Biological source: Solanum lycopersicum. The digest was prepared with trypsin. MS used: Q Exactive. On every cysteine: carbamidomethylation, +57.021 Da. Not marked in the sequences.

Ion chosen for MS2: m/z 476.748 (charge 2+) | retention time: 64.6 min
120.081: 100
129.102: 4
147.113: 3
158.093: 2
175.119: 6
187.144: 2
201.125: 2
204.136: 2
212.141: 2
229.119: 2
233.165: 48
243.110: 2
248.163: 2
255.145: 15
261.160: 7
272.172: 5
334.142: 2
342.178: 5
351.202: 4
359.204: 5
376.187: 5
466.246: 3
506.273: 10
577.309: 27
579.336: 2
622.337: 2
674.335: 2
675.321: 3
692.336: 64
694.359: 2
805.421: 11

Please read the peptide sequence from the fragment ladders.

Precursor record: m/z 476.748 | charge 2+ | neutral mass 951.481 Da.

y series, read from the C-terminus, starting from water plus a proton (19.018):
y1 175.119: +156.101 = R
y2 272.172: +97.053 = P
y3 359.204: +87.032 = S
y4 506.273: +147.069 = F
y5 577.309: +71.036 = A
y6 692.336: +115.027 = D
y7 805.421: +113.085 = L/I
Gap from the last y ion to MH+: 147.07 = F

b series, reading in from the N-terminus, initial value a proton (1.007):
b2 261.160: +260.153 = tentatively F + L/I, order unknown
b3 376.187: +115.027 = D

Peptide match FLDAFSPR; calc. mass 951.481 Da. Caveat: nothing in these steps tells L from I.

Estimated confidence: secure, 99%
Annotation: 120.081 -> imm. F | 158.093 -> y1-NH3 | 175.119 -> y1 | 201.125 -> int. LD-CO | 229.119 -> int. LD | 233.165 -> a2 | 255.145 -> y2-NH3 | 261.160 -> b2 | 272.172 -> y2 | 334.142 -> int. DAF | 342.178 -> y3-NH3 | 359.204 -> y3 | 376.187 -> b3 | 506.273 -> y4 | 577.309 -> y5 | 692.336 -> y6 | 805.421 -> y7